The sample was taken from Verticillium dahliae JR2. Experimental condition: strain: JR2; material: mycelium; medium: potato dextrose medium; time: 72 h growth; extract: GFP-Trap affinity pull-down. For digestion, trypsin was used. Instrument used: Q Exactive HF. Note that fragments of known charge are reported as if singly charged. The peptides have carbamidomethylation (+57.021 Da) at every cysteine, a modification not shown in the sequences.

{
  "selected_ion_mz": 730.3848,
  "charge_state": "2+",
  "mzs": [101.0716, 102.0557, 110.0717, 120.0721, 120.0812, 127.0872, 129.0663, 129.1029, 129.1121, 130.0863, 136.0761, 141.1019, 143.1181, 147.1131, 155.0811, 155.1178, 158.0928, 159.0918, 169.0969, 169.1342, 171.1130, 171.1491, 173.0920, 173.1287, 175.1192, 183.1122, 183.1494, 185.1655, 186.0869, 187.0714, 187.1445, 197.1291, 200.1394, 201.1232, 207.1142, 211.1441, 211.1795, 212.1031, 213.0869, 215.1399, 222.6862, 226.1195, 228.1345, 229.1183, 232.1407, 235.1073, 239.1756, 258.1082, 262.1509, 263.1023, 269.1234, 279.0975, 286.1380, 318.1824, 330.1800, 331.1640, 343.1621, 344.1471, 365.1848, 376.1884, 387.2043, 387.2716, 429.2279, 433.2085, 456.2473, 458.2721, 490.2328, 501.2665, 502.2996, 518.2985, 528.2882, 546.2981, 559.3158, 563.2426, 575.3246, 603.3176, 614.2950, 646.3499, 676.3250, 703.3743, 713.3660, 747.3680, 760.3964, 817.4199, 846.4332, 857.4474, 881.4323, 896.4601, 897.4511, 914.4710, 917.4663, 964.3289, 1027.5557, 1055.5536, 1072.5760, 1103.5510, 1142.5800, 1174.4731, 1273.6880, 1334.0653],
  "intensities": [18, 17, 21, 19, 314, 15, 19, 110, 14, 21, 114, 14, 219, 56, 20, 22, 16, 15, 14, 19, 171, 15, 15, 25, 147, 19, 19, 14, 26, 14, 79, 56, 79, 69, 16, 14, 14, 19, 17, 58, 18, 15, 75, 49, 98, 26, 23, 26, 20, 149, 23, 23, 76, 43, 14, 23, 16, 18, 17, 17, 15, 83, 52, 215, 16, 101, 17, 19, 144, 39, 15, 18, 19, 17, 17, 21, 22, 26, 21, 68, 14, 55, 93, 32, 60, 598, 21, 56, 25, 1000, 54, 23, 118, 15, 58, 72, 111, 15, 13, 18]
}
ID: GLFDIGPGGSTPVSR, probability 90%
Molecular formula: C64H102N18O21 | Calculated mass: 1458.7467 Da | Error: +5.7 ppm | Explained intensity: 66% | Bond coverage: 12 of 14 | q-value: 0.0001 | Organism: Verticillium dahliae | Residues whose order the peaks leave open: G1-L2, P12-V13
Annotated peaks:
mz,ion
914.4710,y_10+
857.4474,y_9+
120.0812,F immonium
143.1181,a_2+
433.2085,b_4+
171.1130,b_2+
263.1023,int FD
175.1192,y_1+
1027.5557,y_11+
1142.5800,y_12+
458.2721,y_4+
760.3964,y_8+
286.1380,int DIG
201.1232,int DI-CO
703.3743,y_7+
896.4601,y_10-H2O+
197.1291,int PV
429.2279,y_9++
229.1183,int DI
318.1824,b_3+
518.2985,a_5+
235.1073,int FD-CO
646.3499,y_6+
897.4511,y_10-NH3+
269.1234,int GPGG
603.3176,b_6+
155.0811,int GP
262.1509,y_2+
559.3158,y_5+
169.1342,int PV-CO
212.1031,int GPG
546.2981,b_5+
376.1884,int LFD
343.1621,int GSTP
158.0928,y_1-NH3+
127.0872,int GP-CO
129.1121,R immonium